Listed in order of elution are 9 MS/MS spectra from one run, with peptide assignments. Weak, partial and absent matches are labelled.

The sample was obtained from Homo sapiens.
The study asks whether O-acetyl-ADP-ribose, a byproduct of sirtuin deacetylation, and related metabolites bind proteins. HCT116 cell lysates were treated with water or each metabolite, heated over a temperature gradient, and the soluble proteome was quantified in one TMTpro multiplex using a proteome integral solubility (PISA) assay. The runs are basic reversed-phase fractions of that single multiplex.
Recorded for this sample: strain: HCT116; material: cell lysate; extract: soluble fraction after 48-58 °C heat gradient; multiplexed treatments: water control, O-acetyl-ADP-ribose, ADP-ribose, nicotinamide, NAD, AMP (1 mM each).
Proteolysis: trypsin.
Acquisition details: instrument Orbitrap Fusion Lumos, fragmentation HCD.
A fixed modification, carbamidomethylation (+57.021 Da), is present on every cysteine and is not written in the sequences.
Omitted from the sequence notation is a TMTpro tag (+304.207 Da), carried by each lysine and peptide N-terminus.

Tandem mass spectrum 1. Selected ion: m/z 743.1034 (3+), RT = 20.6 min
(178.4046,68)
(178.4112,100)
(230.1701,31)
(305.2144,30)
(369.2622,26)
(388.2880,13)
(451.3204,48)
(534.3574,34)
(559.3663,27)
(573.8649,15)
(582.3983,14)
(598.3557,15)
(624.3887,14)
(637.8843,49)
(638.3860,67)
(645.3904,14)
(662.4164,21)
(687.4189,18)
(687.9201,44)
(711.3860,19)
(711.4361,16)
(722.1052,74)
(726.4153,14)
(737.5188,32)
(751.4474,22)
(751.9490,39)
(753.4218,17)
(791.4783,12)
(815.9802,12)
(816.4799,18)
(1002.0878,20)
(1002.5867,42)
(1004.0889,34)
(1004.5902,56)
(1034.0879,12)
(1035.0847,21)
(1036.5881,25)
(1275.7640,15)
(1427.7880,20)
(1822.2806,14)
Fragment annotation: b6++ isotope at 638.3860 | b6++ at 637.8843 | y1+ at 451.3204 | b8++ isotope at 751.9490 | y2-CH4SO+ at 534.3574 | b1+ at 737.5188 | whole tag at 305.2144 | b1++ at 369.2622 | b8++ at 751.4474 | y3-CH4SO+ at 662.4164 | b7++ at 687.4189 | y2+ at 598.3557 | y3+ at 726.4153
Rank 1: KPD[Dehydrated]TIEVQQM[Oxidation]K
Conf.: very low, 35%
Lower-ranked matches: KPDT[Dehydrated]IEVQQM[Oxidation]K (very low, 30%); KPDTIE[Dehydrated]VQQM[Oxidation]K (very low, 20%)
Same sequence; the site is what is uncertain.

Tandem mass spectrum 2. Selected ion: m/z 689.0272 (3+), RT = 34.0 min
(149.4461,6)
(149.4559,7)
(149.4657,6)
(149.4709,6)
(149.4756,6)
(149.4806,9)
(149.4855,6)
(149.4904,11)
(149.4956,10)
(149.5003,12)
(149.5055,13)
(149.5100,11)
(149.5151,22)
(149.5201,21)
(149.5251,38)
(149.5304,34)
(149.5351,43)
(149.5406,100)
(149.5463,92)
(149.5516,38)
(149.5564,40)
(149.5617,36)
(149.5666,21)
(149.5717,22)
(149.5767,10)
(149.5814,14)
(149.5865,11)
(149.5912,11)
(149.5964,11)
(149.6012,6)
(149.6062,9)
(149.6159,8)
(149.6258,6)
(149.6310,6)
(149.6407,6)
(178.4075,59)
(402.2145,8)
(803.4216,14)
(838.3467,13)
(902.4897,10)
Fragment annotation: b6+ at 803.4216 | y8+ at 838.3467 | b7+ at 902.4897
Rank 1: ATPDGGVVLISGTGSNCR
Conf.: low, 60%

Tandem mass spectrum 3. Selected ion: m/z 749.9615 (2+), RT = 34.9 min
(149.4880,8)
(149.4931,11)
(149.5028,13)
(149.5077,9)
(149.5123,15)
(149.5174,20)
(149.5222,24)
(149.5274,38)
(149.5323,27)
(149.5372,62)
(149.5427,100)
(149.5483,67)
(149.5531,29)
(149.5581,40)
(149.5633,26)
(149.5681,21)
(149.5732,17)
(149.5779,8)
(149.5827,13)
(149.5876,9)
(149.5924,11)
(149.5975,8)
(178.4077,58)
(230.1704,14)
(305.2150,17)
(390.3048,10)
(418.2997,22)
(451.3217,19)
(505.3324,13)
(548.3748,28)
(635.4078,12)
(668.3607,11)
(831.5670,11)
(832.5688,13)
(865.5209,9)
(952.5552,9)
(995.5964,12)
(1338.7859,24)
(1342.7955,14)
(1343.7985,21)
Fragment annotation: y2+ at 548.3748 | b1+ at 418.2997 | y1+ at 451.3217 | whole tag at 305.2150 | b2+ at 505.3324 | y3+ at 635.4078 | a1+ at 390.3048
Rank 1: LSPYVSPK
Conf.: moderate, 75%

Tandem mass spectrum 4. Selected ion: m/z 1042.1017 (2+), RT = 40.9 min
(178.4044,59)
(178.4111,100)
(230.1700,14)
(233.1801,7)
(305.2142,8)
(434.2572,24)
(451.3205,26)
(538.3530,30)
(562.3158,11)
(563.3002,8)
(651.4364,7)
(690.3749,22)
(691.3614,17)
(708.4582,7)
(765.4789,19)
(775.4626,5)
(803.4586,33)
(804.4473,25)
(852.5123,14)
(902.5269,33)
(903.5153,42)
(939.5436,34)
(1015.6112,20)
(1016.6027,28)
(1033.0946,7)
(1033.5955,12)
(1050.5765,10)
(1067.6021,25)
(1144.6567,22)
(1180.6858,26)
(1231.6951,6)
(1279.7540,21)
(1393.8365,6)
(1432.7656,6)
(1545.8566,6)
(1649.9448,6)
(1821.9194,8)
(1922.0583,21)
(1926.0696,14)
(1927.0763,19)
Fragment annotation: b5+ at 903.5153 | y7+ at 939.5436 | y2+ at 538.3530 | b6+ at 1016.6027 | y1+ at 451.3205 | y9+ at 1180.6858 | y8+ at 1067.6021 | b4+ at 804.4473 | b1+ at 434.2572 | b7+ at 1144.6567 | y10+ at 1279.7540 | y5+ at 765.4789 | b3+ at 691.3614 | y6+ at 852.5123 | parent-NH3++ at 1033.5955 | y8-NH3+ at 1050.5765 | whole tag at 305.2142 | b2+ at 563.3002 | y4+ at 708.4582 | y3+ at 651.4364 | parent-H2O++ at 1033.0946 | b8+ at 1231.6951 | b12+ at 1545.8566 | b11+ at 1432.7656 | y13+ at 1649.9448
Rank 1: EQ[Deamidated]QIVIQSSGGLSK
Conf.: low, 60%
Lower-ranked matches: EQQ[Deamidated]IVIQSSGGLSK (very low, 35%)
Same sequence; the site is what is uncertain.

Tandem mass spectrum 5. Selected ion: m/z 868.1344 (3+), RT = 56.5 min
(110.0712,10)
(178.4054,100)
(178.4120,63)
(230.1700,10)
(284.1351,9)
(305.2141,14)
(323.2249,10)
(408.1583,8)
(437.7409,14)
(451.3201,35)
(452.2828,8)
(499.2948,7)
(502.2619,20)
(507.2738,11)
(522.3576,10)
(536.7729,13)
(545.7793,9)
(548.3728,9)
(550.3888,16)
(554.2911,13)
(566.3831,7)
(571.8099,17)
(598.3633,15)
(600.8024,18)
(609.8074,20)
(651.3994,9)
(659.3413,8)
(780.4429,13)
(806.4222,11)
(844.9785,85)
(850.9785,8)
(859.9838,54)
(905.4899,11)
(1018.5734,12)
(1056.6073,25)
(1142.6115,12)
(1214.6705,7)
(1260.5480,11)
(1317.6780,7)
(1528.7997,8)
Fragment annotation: y1+ at 451.3201 | y6+ at 1056.6073 | b6++ at 502.2619 | b8++ at 609.8074 | b8-H2O++ at 600.8024 | y2+ at 550.3888 | b3+ at 598.3633 | b5++ at 437.7409 | whole tag at 305.2141 | b7-H2O++ at 536.7729 | imm(H) at 110.0712 | b7++ at 545.7793 | b9++ at 659.3413 | int PM[Dioxidation]F at 408.1583 | b2+ at 499.2948 | y8+ at 1214.6705 | b9+ at 1317.6780
Rank 1: GHVFEESQVAGTPM[Dioxidation]FVVK
Conf.: high, 85%
Precursor error: +2.1 ppm
Order not fixed by the main ion series: G1-H2, F4-E5, G11-T12, P13-V16

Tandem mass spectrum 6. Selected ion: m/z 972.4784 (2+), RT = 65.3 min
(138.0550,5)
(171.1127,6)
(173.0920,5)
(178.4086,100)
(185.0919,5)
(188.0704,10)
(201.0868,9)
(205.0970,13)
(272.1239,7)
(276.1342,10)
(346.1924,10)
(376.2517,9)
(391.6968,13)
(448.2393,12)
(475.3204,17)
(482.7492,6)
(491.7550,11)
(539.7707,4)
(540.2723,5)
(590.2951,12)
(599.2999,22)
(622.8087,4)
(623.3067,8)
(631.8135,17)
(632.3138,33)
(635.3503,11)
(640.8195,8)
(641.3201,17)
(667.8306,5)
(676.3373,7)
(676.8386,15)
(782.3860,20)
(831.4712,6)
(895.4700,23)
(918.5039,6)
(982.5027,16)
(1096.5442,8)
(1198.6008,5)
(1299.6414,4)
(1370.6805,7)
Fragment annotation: b5+ at 895.4700 | b4+ at 782.3860 | b2+ at 475.3204 | b6+ at 982.5027 | y1+ at 205.0970 | b3+ at 635.3503 | y2+ at 276.1342 | b1+ at 376.2517 | b7+ at 1096.5442 | int AEA at 272.1239 | b5-CH4SO+ at 831.4712 | b6-CH4SO+ at 918.5039
Rank 1: AVCM[Oxidation]LSNTTAVAEAW
Conf.: very high, 99%
Precursor error: -1.6 ppm
Order not fixed by the main ion series: T8-E13

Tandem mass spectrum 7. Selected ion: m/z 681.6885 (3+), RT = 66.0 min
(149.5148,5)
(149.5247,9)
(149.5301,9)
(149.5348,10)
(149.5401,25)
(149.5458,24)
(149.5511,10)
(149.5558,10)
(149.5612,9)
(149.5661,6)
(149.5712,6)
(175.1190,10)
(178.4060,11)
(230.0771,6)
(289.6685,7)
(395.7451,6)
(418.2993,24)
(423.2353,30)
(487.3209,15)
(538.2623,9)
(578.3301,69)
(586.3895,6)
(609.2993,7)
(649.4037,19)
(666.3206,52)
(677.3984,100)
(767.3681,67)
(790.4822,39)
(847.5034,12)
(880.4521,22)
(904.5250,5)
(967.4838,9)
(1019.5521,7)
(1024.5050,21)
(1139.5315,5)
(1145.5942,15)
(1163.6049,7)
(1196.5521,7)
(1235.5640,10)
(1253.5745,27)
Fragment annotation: b3+ at 677.3984 | b2+ at 578.3301 | y7+ at 767.3681 | y6+ at 666.3206 | b4+ at 790.4822 | y3+ at 423.2353 | y13+ at 1253.5745 | b1+ at 418.2993 | y8+ at 880.4521 | y10+ at 1024.5050 | a3+ at 649.4037 | b9-H2O+ at 1145.5942 | b5+ at 847.5034 | y13-H2O+ at 1235.5640 | y1+ at 175.1190 | y4+ at 538.2623 | y9+ at 967.4838 | y5+ at 609.2993 | b7+ at 1019.5521 | b9+ at 1163.6049 | y12+ at 1196.5521 | int GGD at 230.0771 | b6+ at 904.5250 | y11+ at 1139.5315
Rank 1: LCVIGGDGSLTGADTFR
Conf.: very high, 99%
Precursor error: +0.5 ppm
Order not fixed by the main ion series: T15-F16

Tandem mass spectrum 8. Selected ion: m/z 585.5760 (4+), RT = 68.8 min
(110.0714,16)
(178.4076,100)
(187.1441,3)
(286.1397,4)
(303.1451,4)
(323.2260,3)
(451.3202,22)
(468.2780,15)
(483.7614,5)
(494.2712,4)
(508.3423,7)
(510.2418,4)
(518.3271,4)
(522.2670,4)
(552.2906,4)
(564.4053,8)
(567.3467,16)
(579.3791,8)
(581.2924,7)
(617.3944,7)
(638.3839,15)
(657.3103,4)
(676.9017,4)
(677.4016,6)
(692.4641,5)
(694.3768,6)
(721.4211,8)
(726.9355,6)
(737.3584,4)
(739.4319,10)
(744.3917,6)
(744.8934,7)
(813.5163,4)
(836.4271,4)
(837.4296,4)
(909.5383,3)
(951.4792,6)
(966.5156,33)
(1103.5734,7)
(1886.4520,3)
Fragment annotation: y8+ at 966.5156 | imm(H) at 110.0714 | b2+ at 567.3467 | b1+ at 468.2780 | b3+ at 638.3839 | b4+ at 739.4319 | b4-H2O+ at 721.4211 | y13++ isotope at 744.8934 | y9+ at 1103.5734 | y13++ at 744.3917 | y8++ at 483.7614 | int GVE at 286.1397 | y4+ at 510.2418 | y5+ at 657.3103 | y9++ at 552.2906 | b6+ at 909.5383
Rank 1: YVATLGVEVHPLVFHTN[Ammonia-loss]R
Conf.: moderate, 70%

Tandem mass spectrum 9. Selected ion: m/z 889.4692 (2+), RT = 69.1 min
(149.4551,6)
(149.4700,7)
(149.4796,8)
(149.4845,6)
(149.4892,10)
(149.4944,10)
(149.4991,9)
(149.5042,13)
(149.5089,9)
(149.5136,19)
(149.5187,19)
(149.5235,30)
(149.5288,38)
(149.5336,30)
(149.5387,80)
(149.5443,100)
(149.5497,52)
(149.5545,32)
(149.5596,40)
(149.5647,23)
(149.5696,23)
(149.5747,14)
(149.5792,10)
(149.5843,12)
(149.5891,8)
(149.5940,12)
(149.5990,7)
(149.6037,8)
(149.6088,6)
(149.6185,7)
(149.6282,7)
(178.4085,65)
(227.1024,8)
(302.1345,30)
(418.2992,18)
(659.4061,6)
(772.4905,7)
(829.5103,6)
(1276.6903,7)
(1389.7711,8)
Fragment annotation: y3+ at 302.1345 | b1+ at 418.2992 | b11+ at 1389.7711 | b5+ at 772.4905 | b10+ at 1276.6903 | b4+ at 659.4061 | b6+ at 829.5103
Rank 1: LPSGLGCSTVLSPEG
Conf.: high, 85%
Precursor error: -0.8 ppm
Order not fixed by the main ion series: P2-G4, C7-V10, P13-G15